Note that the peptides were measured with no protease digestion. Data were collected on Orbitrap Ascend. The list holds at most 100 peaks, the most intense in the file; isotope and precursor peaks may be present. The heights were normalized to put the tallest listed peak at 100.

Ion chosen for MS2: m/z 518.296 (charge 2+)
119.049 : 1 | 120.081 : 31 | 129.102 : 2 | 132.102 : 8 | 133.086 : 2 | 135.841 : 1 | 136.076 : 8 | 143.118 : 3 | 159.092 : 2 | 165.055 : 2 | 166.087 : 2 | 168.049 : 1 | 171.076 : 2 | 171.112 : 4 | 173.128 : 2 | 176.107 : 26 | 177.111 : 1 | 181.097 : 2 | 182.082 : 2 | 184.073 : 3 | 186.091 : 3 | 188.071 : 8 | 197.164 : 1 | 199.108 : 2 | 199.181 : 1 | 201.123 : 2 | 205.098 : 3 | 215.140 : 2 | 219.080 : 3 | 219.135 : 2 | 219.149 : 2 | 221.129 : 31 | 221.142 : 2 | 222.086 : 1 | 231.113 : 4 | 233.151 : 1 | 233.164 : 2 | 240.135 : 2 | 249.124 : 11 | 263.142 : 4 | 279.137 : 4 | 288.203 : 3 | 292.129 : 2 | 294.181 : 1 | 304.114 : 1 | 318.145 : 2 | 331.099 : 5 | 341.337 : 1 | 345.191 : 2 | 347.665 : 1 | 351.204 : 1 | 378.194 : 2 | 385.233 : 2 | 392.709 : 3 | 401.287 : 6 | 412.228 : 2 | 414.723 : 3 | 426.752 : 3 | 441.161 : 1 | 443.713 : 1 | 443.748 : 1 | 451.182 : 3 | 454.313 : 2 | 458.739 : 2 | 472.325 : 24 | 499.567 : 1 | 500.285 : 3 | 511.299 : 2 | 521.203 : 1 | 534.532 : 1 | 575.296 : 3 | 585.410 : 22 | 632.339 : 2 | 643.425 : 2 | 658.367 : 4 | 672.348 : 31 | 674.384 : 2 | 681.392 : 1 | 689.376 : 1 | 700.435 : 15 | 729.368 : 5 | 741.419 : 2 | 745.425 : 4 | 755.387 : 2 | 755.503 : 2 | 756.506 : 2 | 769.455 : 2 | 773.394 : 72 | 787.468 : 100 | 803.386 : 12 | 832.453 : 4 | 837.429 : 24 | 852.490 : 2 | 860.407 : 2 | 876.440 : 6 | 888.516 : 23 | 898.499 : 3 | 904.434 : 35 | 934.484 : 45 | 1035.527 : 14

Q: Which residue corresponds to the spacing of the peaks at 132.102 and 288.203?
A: The interval measures 156.101 and matches arginine (R), residue mass 156.101.

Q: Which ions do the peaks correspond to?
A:
ion	m/z
y_1 +L	132.102
y_2 +R	288.203
y_3 +L	401.287
y_4 +A	472.325
y_5 +I	585.410
y_6 +D	700.435
y_7 +S	787.468
y_8 +T	888.516
b_2 +FT	249.124
b_4 +SD	451.182
y_4-H2O	454.313
y_7-H2O	769.455
y_7-H2O^2	385.233
b_2-H2O	231.113
b_3-H2O	318.145
a_2	221.129
internal-TSD	304.114
immonium F	120.081

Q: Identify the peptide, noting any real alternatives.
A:
- FTSDIALRL: 0.99